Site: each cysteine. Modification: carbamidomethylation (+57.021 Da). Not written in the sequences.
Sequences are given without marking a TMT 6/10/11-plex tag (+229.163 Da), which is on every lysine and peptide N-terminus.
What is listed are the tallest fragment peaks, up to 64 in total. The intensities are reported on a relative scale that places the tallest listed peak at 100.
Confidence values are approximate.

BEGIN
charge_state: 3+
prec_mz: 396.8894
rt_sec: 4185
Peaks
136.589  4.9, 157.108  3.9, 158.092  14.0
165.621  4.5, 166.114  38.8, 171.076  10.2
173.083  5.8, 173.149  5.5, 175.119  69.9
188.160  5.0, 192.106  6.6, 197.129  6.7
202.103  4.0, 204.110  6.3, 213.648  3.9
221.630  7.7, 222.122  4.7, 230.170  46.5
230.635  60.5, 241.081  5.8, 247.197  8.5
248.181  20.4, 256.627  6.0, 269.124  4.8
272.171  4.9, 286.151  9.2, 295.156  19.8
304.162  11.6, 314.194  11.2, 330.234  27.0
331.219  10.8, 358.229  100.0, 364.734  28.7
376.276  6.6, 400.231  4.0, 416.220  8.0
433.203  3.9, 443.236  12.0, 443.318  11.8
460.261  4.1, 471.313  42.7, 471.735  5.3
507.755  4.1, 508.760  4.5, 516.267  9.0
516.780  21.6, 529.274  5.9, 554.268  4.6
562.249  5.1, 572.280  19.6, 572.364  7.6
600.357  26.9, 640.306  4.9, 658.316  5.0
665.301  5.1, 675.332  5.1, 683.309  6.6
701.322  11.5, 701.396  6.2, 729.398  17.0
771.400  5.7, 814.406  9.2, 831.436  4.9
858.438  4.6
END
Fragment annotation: y1-18 at 157.108, y1-17 at 158.092, y2^2 at 166.114, y1 at 175.119, y3-18^2 at 221.630, y3-17^2 at 222.122, whole tag at 230.170, y3^2 at 230.635, y4-18^2 at 286.151, y4^2 at 295.156, y2-17 at 314.194, a1 at 330.234, y2 at 331.219, b1 at 358.229, y6^2 at 416.220, y3-17 at 443.236, a2 at 443.318, y3 at 460.261, b2 at 471.313, y4-17 at 572.280, a3 at 572.364, b3 at 600.357, y5-17 at 701.322, b4 at 729.398, y6-17 at 814.406, y6 at 831.436, b5 at 858.438
Candidate: QLEEERR
Confidence: 99%
Molecular formula: C46[13C]4H86N15[15N]O17; Error: +0.2 ppm; Matched intensity: 69%; Backbone bonds with an ion: 6 of 6

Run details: Species of origin: Homo sapiens. Cryo-pulverized tissue lysed in 8 M urea, reduced, alkylated, LysC/trypsin digested, TMT 10-plex labelled, high-pH reversed-phase fractionated (24 fractions), nanoLC C18 50 cm, 180 min gradient, Q Exactive DDA HCD. Conditions of this sample: material: lung tissue; clinical group: never-smoker lung adenocarcinoma without EGFR or ALK alteration; extract: tryptic peptides, high-pH reversed-phase fraction, global proteome; fraction: 9. Digestion of the proteins employed trypsin. For these measurements the instrument was Q Exactive and fragmentation was done by HCD.